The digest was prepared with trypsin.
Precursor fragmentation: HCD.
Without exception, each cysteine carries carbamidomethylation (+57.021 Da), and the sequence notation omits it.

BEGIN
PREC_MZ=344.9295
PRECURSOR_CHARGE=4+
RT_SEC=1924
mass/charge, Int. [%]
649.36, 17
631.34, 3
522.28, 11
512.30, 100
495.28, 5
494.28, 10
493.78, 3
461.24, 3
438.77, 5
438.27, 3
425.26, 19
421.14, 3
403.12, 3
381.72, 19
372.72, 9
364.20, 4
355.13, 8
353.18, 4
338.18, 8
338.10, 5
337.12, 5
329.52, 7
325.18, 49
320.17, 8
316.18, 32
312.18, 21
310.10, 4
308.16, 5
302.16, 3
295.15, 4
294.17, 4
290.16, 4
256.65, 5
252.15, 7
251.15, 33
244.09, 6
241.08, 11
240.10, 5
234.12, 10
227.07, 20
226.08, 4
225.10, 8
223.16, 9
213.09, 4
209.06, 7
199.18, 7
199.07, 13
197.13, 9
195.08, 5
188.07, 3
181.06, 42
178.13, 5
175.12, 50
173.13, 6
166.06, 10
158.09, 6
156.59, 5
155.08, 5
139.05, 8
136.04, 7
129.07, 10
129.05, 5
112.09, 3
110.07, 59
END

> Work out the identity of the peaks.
{"imm. H": 110.07, "imm. R-17": 112.09, "y2(2+)": 156.59, "y1-17": 158.09, "y1": 175.12, "LH-28 internal": 223.16, "HS internal": 225.10, "b2-18": 227.07, "DQ internal": 244.09, "LH internal": 251.15, "y4(2+)": 256.65, "y2-18": 294.17, "y2-17": 295.15, "y2": 312.18, "y5-18(2+)": 316.18, "LHS-18 internal": 320.17, "y5(2+)": 325.18, "LHS internal": 338.18, "b3-18": 355.13, "y6-18(2+)": 372.72, "y6(2+)": 381.72, "y3": 425.26, "y7(2+)": 438.27, "y8-18(2+)": 493.78, "y4-18": 494.28, "y4": 512.30, "y5-18": 631.34, "y5": 649.36}

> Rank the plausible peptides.
EDQEILHSLHR
Posterior probability: 0.99

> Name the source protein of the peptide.
Erythroid differentiation-related factor 1 (EDRF1, Q3B7T1), residues 775 to 785.

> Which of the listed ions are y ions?
y1, y2, y3, y4, y5, y6 and y7.

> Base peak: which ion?
The peak at m/z 512.30 comes from y4, that is, the last 4 residues (SLHR), charge 1+.

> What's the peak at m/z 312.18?
Peak m/z 312.18 -> y2: the last 2 residues (HR), charge 1+.